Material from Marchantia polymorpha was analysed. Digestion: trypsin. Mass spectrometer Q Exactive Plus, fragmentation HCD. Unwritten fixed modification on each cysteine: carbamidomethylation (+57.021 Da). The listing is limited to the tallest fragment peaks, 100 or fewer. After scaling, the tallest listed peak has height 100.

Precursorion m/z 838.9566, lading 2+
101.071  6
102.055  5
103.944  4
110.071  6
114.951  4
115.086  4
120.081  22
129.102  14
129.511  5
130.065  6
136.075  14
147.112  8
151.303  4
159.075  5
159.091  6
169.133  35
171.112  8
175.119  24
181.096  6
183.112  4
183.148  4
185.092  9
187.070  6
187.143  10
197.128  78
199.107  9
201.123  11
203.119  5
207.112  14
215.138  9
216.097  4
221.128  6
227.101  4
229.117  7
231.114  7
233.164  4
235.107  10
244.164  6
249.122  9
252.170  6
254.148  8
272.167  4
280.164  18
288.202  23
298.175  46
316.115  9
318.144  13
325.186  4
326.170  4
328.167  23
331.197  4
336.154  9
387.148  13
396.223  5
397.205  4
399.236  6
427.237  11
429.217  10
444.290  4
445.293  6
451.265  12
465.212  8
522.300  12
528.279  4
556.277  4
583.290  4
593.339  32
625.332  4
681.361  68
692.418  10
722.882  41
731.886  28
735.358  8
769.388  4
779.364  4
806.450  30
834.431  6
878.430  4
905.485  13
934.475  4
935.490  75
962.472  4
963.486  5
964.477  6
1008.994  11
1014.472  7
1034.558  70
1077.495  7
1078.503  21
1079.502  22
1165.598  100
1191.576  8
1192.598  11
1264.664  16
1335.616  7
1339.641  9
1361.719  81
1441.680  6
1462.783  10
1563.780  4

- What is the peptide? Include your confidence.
  ITTPVMVENVAAYLR (high, 99%)

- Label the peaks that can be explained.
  {"imm. E": 102.055, "imm. Y": 136.075, "int(VA)": 171.112, "y1": 175.119, "int(TP-H2O)": 181.096, "a2": 187.143, "b2-H2O": 197.128, "int(TP)": 199.107, "int(VE-CO)": 201.123, "int(VM-CO)": 203.119, "int(AY-CO)": 207.112, "b2": 215.138, "int(VE)": 229.117, "int(VM)": 231.114, "int(AY)": 235.107, "y2": 288.202, "b3-H2O": 298.175, "int(PVM)": 328.167, "int(PVMV)": 427.237, "int(TPVM)": 429.217, "y3": 451.265, "y4": 522.300, "int(PVMVE)": 556.277, "y5": 593.339, "b6-H2O": 625.332, "y12++": 681.361, "y13-H2O++": 722.882, "y13++": 731.886, "y7": 806.450, "y8": 935.490, "y9": 1034.558, "y10": 1165.598, "y11": 1264.664, "y12": 1361.719}

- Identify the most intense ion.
  m/z 1165.598 corresponds to y10, i.e. the last 10 residues (MVENVAAYLR), charge 1+.